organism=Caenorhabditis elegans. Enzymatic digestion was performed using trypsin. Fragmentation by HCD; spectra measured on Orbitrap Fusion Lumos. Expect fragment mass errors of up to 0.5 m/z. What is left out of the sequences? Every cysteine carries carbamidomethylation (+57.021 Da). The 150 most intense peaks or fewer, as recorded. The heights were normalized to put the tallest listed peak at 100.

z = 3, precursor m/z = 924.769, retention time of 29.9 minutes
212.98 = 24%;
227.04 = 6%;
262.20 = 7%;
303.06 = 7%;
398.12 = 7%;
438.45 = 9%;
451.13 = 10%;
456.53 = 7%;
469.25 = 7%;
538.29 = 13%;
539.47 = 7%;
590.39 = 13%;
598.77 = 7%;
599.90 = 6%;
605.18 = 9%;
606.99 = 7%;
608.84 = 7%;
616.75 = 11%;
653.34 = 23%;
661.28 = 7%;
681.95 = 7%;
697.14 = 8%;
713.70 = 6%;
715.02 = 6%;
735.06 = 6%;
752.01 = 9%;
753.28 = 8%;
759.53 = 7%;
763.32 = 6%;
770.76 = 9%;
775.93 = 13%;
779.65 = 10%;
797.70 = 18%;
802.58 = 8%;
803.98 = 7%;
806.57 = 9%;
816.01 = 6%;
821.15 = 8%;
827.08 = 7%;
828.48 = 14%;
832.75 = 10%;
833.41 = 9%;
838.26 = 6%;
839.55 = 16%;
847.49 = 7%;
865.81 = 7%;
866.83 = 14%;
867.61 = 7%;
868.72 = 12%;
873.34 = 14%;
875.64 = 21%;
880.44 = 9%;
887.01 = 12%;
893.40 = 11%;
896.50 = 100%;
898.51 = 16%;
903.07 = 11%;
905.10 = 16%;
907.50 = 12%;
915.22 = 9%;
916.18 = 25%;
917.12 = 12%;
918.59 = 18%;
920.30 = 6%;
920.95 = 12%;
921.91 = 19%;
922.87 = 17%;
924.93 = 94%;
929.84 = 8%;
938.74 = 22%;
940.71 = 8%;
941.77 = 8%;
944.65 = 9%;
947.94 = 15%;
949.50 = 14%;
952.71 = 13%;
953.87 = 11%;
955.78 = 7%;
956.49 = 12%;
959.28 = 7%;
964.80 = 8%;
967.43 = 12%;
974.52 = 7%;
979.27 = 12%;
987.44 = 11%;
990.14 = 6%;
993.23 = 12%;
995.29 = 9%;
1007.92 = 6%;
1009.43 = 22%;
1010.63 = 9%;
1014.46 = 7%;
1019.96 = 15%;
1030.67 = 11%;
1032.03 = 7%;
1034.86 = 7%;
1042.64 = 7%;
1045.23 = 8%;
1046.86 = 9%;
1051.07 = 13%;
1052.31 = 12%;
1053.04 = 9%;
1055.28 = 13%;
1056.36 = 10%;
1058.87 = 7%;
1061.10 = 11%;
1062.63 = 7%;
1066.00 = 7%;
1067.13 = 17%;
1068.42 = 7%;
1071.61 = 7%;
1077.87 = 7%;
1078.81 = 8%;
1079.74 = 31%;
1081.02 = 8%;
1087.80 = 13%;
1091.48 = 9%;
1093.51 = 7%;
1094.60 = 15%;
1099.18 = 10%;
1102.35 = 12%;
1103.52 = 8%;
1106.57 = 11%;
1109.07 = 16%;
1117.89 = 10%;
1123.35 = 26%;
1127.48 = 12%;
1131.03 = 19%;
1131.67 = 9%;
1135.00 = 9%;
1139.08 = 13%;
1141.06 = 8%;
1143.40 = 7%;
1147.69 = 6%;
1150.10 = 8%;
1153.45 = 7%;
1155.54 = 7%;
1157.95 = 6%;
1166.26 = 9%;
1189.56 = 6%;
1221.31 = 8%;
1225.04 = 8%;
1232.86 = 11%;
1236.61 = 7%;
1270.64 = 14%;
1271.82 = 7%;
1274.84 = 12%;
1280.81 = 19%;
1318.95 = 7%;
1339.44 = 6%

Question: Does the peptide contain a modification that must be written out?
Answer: No reportable modification.

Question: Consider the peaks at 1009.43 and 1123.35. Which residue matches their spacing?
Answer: The match is asparagine (N): gap 113.92, residue mass 114.04.

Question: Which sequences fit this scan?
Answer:
1. IVSSSGKYAGQTCYFNIGSVDSFER (0.99)

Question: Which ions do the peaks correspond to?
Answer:
m/z 451.13: y_3
m/z 538.29: y_4
m/z 590.39: b_12++
m/z 653.34: y_5
m/z 752.01: b_14++
m/z 893.40: b_9
m/z 896.50: y_8
m/z 940.71: y_16++
m/z 1009.43: y_9
m/z 1123.35: y_10
m/z 1150.10: y_20++
m/z 1270.64: y_11
m/z 1271.82: y_11 isotope
m/z 1280.81: y_23++